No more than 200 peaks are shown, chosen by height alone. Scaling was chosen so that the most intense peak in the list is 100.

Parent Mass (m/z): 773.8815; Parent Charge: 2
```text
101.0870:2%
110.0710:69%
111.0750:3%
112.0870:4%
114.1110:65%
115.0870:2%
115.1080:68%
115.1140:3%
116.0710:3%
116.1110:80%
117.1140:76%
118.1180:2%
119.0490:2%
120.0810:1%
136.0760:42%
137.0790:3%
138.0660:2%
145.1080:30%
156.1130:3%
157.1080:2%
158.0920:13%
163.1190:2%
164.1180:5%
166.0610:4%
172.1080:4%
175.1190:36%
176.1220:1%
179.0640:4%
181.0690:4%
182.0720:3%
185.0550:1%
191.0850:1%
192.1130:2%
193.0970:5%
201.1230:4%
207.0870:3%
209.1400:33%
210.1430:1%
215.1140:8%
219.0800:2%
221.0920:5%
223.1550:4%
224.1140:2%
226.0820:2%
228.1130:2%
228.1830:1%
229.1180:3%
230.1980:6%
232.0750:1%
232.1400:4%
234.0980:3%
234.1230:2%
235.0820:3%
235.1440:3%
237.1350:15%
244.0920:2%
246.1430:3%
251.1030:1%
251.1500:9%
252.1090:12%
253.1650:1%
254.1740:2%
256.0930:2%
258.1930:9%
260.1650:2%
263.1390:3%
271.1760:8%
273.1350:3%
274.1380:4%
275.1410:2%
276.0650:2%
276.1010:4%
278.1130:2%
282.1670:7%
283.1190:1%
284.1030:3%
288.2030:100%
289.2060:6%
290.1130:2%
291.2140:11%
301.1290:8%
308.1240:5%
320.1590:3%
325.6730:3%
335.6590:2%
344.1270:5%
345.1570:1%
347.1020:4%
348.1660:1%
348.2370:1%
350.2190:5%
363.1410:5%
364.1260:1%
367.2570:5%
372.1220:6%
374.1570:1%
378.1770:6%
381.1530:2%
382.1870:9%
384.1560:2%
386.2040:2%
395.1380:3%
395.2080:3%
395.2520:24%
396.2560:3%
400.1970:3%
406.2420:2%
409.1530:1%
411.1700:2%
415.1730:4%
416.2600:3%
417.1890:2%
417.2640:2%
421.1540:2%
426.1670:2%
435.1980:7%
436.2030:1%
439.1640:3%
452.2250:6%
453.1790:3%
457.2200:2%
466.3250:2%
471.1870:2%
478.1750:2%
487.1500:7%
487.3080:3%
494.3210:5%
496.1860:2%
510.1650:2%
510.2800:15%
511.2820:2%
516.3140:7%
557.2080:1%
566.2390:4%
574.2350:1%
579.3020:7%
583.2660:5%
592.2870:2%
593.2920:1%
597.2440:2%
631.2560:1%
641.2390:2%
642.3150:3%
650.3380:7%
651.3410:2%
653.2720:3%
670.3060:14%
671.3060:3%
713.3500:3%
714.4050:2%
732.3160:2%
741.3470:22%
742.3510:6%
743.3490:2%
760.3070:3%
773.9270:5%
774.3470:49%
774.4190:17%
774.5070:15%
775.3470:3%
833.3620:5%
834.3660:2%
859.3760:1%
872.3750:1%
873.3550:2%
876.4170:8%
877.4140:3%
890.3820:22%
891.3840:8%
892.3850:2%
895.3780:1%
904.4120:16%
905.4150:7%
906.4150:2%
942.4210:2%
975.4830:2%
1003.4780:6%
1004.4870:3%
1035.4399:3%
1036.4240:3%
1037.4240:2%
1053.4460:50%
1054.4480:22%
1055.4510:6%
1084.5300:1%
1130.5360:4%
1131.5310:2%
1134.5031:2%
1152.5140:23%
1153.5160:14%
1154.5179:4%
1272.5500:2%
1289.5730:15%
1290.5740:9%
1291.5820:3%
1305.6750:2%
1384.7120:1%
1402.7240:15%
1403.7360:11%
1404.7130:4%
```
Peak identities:
* 110.0710 = imm. H
* 111.0750 = imm. H iso1
* 112.0870 = imm. R-17
* 114.1110 = reporter ion
* 115.1080 = reporter ion
* 115.1140 = reporter ion
* 116.1110 = reporter ion
* 117.1140 = reporter ion
* 118.1180 = reporter ion iso1
* 136.0760 = imm. Y
* 137.0790 = imm. Y iso1
* 145.1080 = intact tag
* 157.1080 = y1-18
* 158.0920 = y1-17
* 175.1190 = y1
* 176.1220 = y1 iso1
* 191.0850 = internal SM-28
* 193.0970 = internal YG-28
* 209.1400 = internal HV-28
* 210.1430 = internal HV-28 iso1
* 215.1140 = y2-17
* 219.0800 = internal SM
* 221.0920 = internal YG
* 230.1980 = a1
* 232.1400 = y2
* 235.1440 = internal VY-28
* 237.1350 = internal HV
* 251.1030 = internal YS
* 258.1930 = b1
* 263.1390 = internal VY
* 276.1010 = internal SMG
* 278.1130 = internal GYG
* 290.1130 = internal GYS-18
* 308.1240 = internal GYS
* 320.1590 = internal VYG
* 367.2570 = a2
* 378.1770 = y3-17
* 384.1560 = internal YGY
* 395.2080 = y3
* 395.2520 = b2
* 396.2560 = b2 iso1
* 400.1970 = internal HVY
* 409.1530 = internal MGYG
* 417.1890 = y7(2+)
* 435.1980 = y4-17
* 436.2030 = y4-17 iso1
* 439.1640 = internal GYSM
* 452.2250 = y4
* 457.2200 = internal HVYG
* 466.3250 = a3
* 471.1870 = internal YGYS
* 494.3210 = b3
* 566.2390 = y5-17
* 583.2660 = y5
* 653.2720 = y6-17
* 714.4050 = b5
* 833.3620 = y7
* 834.3660 = y7 iso1
* 872.3750 = y8-18
* 873.3550 = y8-17
* 890.3820 = y8
* 891.3840 = y8 iso1
* 892.3850 = y8 iso2
* 1035.4399 = y9-18
* 1036.4240 = y9-17
* 1037.4240 = y9-17 iso1
* 1053.4460 = y9
* 1054.4480 = y9 iso1
* 1055.4510 = y9 iso2
* 1134.5031 = y10-18
* 1152.5140 = y10
* 1153.5160 = y10 iso1
* 1154.5179 = y10 iso2
* 1272.5500 = y11-17
* 1289.5730 = y11
* 1290.5740 = y11 iso1
* 1291.5820 = y11 iso2
Proposed sequence: [iTRAQ4plex]-IHVYGYSMGYGR
How sure: very strong
Other possibilities: none
PTMs: an iTRAQ 4-plex tag on the N-terminus | Molecular formula: C68[13C]3H103N18[15N]O18S | Calculated mass: 1545.7520 Da | Precursor mass error: -2.3 ppm | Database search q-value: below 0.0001 | Protein's organism: Mus musculus | Precursor neutral mass: 1545.748 Da | Order taken from the database: Y6-S7

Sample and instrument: Sample from Mus musculus. Experimental condition: material: sperm; itraq mix: Cmtm4 knockout and wild type. Protease: trypsin. Instrument for these spectra: Q Exactive.